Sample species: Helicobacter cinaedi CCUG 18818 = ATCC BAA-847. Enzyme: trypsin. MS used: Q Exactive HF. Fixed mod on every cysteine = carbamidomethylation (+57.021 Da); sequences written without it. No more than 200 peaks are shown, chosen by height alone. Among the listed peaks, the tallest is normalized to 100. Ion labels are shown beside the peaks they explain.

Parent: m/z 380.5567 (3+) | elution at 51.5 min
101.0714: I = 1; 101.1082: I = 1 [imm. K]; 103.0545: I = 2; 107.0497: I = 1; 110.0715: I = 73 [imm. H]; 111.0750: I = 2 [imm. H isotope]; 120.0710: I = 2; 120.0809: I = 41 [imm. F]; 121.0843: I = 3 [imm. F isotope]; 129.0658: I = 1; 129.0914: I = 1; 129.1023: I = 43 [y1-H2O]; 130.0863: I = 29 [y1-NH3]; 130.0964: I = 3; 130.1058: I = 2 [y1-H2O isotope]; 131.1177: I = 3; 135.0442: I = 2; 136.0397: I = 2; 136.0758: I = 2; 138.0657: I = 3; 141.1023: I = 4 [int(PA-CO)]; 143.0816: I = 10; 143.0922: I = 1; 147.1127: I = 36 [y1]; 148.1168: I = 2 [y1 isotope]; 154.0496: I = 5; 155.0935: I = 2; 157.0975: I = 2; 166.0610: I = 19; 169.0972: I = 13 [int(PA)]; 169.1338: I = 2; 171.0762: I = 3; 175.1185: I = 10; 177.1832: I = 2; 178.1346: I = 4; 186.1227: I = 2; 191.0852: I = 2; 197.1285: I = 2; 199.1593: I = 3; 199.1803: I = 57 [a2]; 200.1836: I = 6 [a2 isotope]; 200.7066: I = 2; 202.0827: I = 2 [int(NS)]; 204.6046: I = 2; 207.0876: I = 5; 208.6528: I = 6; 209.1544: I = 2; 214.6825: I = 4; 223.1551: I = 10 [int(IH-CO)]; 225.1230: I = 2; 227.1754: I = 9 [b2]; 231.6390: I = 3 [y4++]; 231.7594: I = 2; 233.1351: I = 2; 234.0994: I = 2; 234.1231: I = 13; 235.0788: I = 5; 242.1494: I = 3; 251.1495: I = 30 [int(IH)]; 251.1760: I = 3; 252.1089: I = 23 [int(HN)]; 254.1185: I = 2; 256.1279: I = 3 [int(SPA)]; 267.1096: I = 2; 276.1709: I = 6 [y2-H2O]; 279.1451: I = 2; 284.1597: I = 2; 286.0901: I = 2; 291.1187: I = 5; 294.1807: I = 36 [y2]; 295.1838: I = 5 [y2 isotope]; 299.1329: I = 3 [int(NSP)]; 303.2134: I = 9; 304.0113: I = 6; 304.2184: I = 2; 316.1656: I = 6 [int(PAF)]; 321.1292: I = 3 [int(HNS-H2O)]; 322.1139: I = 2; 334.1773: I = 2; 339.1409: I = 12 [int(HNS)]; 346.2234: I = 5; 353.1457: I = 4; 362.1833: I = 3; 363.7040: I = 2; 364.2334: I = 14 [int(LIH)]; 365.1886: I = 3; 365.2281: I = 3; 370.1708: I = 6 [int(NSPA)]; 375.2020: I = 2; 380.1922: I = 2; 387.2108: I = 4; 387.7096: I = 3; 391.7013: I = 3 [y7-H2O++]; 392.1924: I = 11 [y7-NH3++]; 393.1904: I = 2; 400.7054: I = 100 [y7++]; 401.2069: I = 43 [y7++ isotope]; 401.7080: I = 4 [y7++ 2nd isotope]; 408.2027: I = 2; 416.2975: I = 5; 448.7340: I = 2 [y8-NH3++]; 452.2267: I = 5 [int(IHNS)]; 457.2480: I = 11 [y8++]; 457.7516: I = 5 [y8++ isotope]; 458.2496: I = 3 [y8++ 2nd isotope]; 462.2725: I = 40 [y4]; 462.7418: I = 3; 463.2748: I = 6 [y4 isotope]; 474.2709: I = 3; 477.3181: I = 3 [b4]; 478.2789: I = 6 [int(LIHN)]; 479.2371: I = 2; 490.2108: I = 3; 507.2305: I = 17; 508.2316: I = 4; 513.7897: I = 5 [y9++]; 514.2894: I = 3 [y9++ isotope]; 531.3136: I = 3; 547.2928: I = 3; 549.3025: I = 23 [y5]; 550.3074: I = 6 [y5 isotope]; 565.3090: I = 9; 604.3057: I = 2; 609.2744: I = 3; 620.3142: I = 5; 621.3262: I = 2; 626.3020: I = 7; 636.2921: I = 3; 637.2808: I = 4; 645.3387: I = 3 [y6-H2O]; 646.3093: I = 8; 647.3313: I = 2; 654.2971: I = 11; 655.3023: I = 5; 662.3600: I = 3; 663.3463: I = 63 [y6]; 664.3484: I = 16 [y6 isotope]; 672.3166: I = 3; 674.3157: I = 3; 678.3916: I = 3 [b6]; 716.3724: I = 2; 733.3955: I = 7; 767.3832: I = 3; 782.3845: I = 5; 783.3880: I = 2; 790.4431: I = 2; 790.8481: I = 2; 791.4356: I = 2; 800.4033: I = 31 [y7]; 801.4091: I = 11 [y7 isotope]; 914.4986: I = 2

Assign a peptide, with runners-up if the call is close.
ILIHNSPAFK
Estimated confidence: 99%
Other candidates: none found

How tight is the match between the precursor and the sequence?
Referenced to the computed m/z of 380.5572, the error is -1.4 ppm.

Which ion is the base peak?
The ion y7++ gives the peak at m/z 400.7054; it corresponds to the last 7 residues (HNSPAFK), charge 2+.

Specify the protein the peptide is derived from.
DNA repair protein RecN (recN, A0AAI8QI16), residues 5 to 14; the same sequence is also encoded elsewhere (other genes: 1).